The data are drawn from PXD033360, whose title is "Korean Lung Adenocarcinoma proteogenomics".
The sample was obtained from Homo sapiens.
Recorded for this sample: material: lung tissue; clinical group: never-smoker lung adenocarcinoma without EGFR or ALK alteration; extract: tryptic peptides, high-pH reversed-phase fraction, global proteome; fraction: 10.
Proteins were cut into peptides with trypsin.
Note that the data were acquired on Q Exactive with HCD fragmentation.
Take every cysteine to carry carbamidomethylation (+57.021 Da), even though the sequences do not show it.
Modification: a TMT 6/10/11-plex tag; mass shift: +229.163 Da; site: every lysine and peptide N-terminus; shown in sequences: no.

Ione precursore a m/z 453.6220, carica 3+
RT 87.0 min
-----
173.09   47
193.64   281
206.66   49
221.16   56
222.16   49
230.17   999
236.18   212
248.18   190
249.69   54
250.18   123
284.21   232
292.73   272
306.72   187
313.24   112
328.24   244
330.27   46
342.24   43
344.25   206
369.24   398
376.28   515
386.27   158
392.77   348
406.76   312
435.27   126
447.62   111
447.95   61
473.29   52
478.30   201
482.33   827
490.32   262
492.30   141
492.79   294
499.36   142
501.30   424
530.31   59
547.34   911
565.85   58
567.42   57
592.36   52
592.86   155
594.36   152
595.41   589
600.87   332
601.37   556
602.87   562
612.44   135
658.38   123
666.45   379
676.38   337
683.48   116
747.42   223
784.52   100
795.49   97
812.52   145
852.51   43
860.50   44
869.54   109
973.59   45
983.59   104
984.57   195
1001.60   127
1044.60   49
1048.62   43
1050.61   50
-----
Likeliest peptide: RLIAEGNK
Match confidence: very high
Next best: none in contention
Monoisotopic mass: 1357.8447 Da
Mass error: -0.4 ppm
Bonds covered: 7 of 7
Protein's organism: Homo sapiens
Residues whose order the peaks leave open: none
Labelled peaks:
y1	376.28
y2	490.32
y3	547.34
y4	676.38
y5	747.42
y6	860.50
y7	973.59
b1	386.27
b1²⁺	193.64
b2	499.36
b2²⁺	250.18
b3	612.44
b3²⁺	306.72
b4	683.48
b4²⁺	342.24
b5	812.52
b5²⁺	406.76
b6	869.54
b6²⁺	435.27
b7	983.59
b7²⁺	492.30
y2-NH3	473.29
y3-NH3	530.31
y4-H2O	658.38
y7-H2O²⁺	478.30
b2-NH3	482.33
b3-NH3	595.41
b4-NH3	666.45
b5-NH3	795.49
b6-NH3	852.51
a5	784.52
precursor-H2O³⁺	447.62
precursor-NH3³⁺	447.95
cleaved tag	230.17